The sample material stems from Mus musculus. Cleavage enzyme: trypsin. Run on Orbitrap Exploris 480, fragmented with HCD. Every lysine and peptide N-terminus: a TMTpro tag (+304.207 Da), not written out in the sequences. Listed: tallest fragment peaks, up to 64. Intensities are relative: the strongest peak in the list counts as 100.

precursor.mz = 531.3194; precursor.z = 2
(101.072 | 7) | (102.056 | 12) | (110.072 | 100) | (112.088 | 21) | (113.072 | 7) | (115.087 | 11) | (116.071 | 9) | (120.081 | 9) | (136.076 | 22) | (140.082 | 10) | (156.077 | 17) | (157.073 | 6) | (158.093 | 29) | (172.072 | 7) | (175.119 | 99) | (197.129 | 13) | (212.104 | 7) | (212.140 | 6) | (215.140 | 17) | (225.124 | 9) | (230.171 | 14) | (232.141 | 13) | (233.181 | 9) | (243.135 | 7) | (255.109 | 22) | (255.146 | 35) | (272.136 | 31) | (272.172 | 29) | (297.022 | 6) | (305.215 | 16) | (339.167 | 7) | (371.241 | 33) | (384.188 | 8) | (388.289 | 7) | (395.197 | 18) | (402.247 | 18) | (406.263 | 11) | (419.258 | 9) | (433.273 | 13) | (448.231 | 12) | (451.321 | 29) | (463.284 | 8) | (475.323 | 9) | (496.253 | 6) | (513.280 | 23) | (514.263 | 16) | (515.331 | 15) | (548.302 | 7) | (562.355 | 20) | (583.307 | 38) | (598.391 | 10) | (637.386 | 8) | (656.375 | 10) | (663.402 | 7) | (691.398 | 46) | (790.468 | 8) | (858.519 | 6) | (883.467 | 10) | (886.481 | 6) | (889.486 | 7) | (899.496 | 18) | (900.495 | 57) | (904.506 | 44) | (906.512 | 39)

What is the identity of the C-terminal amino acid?
Arginine, symbol R.

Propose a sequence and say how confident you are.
{"TGVEVPR": "99%"}

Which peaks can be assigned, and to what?
y1 (175.119); b4 (691.398); y2-NH3 (255.146); y3 (371.241); y1-NH3 (158.093); y2 (272.172); immonium R-NH3 (112.088); b3 (562.355); intact tag (305.215); immonium E (102.056); b1 (406.263); y6 (656.375); b2 (463.284); b5 (790.468); a4 (663.402)

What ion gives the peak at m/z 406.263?
The ion b1 accounts for m/z 406.263: the first residue (T), charge 1+.